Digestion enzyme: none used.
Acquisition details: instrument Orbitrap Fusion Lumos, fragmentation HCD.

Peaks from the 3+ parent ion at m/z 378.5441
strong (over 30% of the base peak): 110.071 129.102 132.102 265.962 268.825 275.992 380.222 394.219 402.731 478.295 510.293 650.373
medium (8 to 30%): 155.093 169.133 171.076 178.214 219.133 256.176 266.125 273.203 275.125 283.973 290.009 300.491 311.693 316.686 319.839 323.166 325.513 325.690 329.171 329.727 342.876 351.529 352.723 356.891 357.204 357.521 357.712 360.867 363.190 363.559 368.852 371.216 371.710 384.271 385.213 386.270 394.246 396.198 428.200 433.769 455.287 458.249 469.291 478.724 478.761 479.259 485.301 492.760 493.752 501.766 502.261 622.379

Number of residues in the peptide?
It contains 9 residues.

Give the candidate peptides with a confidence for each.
{"RVKEHHQSL": 0.99}

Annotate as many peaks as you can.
{"imm. H": 110.07, "y1": 132.10, "y2": 219.13, "b2": 256.18, "b5-H2O²⁺": 316.69, "b5²⁺": 325.69, "b3": 384.27, "b6-H2O²⁺": 385.21, "b6²⁺": 394.22, "b7²⁺": 458.25, "b8-H2O²⁺": 492.76, "b8²⁺": 501.77, "a5": 622.38, "b5": 650.37}